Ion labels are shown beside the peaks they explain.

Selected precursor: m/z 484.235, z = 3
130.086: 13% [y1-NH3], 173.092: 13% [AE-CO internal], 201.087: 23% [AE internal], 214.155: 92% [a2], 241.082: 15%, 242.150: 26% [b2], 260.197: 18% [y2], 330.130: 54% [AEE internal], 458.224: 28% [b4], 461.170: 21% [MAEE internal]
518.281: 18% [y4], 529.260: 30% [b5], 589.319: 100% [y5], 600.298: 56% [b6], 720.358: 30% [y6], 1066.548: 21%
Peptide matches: {"(+57.02)-AITDAAMMAEELK": "75%", "none of these": "25%"}

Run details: The specimen is from Mus musculus. Laser microdissection of type I and II soleus fiber sarcoplasm; formic acid lysis, reduction/alkylation, tryptic digestion; ~200 ng peptides on UltiMate 3000 nano LC coupled to Q Exactive, label-free DDA; Mascot search, spectral counting. The sample: material: soleus muscle fiber sarcoplasm, laser-microdissected; extract: tryptic digest. The peptides result from digestion with trypsin. The instrument in this experiment was Q Exactive.